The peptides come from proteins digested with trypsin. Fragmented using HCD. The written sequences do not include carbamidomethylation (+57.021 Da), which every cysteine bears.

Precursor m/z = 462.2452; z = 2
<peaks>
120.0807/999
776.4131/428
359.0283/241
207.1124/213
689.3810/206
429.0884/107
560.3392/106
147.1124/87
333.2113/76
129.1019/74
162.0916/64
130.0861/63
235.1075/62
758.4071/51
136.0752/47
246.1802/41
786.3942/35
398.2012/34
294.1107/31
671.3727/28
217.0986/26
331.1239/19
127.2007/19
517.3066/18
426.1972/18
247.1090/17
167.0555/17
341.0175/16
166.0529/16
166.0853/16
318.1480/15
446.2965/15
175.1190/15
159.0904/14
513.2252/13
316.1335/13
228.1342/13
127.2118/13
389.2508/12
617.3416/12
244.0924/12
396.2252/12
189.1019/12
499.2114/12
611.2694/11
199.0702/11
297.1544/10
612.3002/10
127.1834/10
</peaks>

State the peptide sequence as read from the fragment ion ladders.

Given a precursor m/z of 462.2452 and a charge of 2+, the neutral mass equals 922.476 Da.

Reading the y ions from the C-terminus, with water plus a proton (19.018) as the start:
y1 147.1124: +128.0946 = K
y2 246.1802: +99.0678 = V
y3 333.2113: +87.0311 = S
y4 446.2965: +113.0852 = L/I
y5 560.3392: +114.0427 = N
y6 689.3810: +129.0418 = E
y7 776.4131: +87.0321 = S
From the last y ion up to MH+: 147.07 = F

Result: FSENLSVK, 922.476 Da (calculated). Telling L from I takes more than these masses.

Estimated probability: 99%
Labelled peaks:
immonium F: 120.0807
y7: 776.4131
a2: 207.1124
y6: 689.3810
y5: 560.3392
y1: 147.1124
y3: 333.2113
y1-H2O: 129.1019
y1-NH3: 130.0861
b2: 235.1075
y7-H2O: 758.4071
y2: 246.1802
y6-H2O: 671.3727
b2-H2O: 217.0986
int(SEN): 331.1239
y4: 446.2965
int(NL): 228.1342
int(EN): 244.0924